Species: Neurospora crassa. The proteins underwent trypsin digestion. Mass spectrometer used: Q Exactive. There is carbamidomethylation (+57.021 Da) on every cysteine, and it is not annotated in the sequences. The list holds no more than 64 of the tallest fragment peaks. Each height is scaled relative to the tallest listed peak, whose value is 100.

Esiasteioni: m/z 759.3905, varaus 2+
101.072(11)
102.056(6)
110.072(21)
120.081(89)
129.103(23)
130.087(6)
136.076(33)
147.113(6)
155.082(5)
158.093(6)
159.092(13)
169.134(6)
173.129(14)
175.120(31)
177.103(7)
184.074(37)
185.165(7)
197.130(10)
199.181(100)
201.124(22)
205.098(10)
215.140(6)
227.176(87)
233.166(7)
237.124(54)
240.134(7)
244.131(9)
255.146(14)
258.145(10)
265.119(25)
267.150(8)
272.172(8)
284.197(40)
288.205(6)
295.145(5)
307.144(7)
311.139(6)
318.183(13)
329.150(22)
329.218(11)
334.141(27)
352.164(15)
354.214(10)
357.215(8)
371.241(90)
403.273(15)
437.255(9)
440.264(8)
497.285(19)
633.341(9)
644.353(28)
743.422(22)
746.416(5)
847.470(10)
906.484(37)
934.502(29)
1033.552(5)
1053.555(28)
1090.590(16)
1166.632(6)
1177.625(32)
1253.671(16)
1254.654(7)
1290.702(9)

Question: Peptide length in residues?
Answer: Residue count: 13.

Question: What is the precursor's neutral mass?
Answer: With 1.00728 as the proton mass, (m/z − 1.00728) × 2 = 1516.766 Da.

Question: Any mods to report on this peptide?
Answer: No, none.

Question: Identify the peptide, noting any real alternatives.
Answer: TYSLFYVFGPAPR
Conf.: high

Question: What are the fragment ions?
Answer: 120.081 = imm. F, 237.124 = a2, 906.484 = y8, 136.076 = imm. Y, 175.120 = y1, 644.353 = y6, 1053.555 = y9, 334.141 = b3-H2O, 265.119 = b2, 743.422 = y7, 497.285 = y5, 1253.671 = y11, 255.146 = y2-NH3, 440.264 = y4, 272.172 = y2, 1166.632 = y10, 158.093 = y1-NH3

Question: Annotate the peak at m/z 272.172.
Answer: The peak at m/z 272.172 is y2: the last 2 residues (PR), charge 1+.

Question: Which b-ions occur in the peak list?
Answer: b2.

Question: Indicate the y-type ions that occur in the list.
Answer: y1, y2, y4, y5, y6, y7, y8, y9, y10 and y11.